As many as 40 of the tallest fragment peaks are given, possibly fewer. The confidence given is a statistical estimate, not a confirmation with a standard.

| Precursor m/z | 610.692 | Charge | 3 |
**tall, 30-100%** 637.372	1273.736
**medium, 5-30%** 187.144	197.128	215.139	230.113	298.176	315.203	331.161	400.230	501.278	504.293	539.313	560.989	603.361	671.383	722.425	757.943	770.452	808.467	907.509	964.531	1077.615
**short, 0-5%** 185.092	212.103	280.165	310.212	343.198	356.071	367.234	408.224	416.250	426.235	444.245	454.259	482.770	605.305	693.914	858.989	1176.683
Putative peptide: ITTAGIPVLGHVGLTPQR
Match confidence: 99%
Calculated mass: 1829.0523 Da; Matched intensity: 92%; Bond coverage: 14 of 17; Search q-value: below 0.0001; Source protein: 3-methyl-2-oxobutanoate hydroxymethyltransferase (CTHT_0040620, G0SA12); Protein positions: 108-125; Neutral mass: 1829.054 Da
Labelled peaks: 187.144 (a2) | 197.128 (b2-H2O) | 212.103 (int(TAG-H2O)) | 215.139 (b2) | 230.113 (int(TAG)) | 298.176 (b3-H2O) | 310.212 (int(IPV)) | 331.161 (int(TTAG)) | 343.198 (int(TAGI)) | 367.234 (int(GIPV)) | 400.230 (y3) | 416.250 (a5) | 426.235 (b5-H2O) | 444.245 (b5) | 454.259 (y8++) | 482.770 (y9++) | 501.278 (y4) | 504.293 (int(PVLGH)) | 539.313 (y10++) | 603.361 (int(PVLGHV)) | 637.372 (y12++) | 671.383 (y6) | 693.914 (y13++) | 722.425 (y14++) | 757.943 (y15++) | 770.452 (y7) | 808.467 (y16++) | 858.989 (y17++) | 907.509 (y8) | 964.531 (y9) | 1077.615 (y10) | 1176.683 (y11) | 1273.736 (y12)

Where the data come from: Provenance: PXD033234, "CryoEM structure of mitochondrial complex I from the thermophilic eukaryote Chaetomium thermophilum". Sample source (organism): Thermochaetoides thermophila. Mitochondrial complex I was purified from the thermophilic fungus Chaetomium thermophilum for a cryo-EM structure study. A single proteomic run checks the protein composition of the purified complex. Sample conditions: material: purified mitochondrial complex I. Digest: trypsin. Mass spectrometer Orbitrap Fusion Lumos, fragmentation HCD.